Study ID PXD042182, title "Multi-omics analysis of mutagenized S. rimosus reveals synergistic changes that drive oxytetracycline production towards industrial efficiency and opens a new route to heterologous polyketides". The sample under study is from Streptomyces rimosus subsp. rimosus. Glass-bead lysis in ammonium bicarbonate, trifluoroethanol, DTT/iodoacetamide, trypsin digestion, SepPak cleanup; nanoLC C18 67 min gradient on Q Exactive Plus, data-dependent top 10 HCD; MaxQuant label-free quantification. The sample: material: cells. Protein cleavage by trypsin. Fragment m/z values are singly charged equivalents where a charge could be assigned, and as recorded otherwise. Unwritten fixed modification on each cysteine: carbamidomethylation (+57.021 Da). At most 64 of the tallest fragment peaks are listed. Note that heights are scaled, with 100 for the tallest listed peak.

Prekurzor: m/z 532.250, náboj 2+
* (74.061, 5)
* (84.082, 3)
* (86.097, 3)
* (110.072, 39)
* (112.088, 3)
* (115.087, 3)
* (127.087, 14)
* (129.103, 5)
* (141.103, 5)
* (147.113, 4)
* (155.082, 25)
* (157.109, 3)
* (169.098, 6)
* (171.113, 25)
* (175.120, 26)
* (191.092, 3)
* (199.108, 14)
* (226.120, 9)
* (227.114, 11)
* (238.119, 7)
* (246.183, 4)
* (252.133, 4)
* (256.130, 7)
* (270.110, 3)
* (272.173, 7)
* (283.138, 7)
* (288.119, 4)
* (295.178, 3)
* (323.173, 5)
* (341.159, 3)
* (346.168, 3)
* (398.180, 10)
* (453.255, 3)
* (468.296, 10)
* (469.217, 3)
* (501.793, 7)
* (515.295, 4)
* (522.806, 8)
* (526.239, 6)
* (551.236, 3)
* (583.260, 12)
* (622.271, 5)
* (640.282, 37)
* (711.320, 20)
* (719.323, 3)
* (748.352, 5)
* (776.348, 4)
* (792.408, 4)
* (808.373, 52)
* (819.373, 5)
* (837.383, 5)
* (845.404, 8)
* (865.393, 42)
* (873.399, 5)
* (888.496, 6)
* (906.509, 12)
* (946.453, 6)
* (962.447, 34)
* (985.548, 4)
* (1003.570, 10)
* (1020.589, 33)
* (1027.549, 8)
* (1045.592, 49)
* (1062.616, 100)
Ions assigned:
y2+	227.114
y4+	341.159
y5+	398.180
y6+	469.217
y7+	526.239
y8+	583.260
y9+	640.282
y10+	711.320
y11+	808.373
y12+	865.393
y13+	962.447
b2+	199.108
b3+	256.130
b12+	837.383
b3-H2O+	238.119
b12-H2O+	819.373
a1+	74.061
a2+	171.113
internal PG-CO	127.087
internal PA-CO	141.103
internal PG	155.082
internal PA	169.098
internal GPA	226.120
internal PGP	252.133
internal PGPA	323.173
immonium H	110.072
Top hit: TPGPAGGGAGGGHA
Confidence in the match: firm
Next best: n/a
Monoisotopic mass: 1062.4843 Da
Explained intensity: 51%
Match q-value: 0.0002
Organism: Streptomyces rimosus
Precursor neutral mass: 1062.485 Da